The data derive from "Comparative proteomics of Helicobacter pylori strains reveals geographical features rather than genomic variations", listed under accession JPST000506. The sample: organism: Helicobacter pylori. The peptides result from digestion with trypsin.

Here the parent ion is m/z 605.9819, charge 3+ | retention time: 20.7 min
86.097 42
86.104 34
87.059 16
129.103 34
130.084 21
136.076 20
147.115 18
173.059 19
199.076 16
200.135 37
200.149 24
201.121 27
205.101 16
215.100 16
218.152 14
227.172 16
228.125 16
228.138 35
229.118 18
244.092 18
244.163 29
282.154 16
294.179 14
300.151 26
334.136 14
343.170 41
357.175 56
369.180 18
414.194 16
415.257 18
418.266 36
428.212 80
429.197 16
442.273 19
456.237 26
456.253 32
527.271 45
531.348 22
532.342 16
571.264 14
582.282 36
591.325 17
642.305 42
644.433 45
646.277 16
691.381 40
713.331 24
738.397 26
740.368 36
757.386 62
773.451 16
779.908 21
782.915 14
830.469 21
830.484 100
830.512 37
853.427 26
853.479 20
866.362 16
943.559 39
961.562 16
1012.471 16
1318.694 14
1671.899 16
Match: (cam)-AVEAVDAC(cam)LGEILSLAK
Confidence: 75%
Ions assigned: 147.115: y1, 218.152: y2, 418.266: y4, 531.348: y5, 644.433: y6, 830.512: y8, 228.138: b2, 357.175: b3, 428.212: b4, 642.305: b6, 129.103: y1-H2O, 130.084: y1-NH3, 201.121: y2-NH3, 86.097: immonium L/I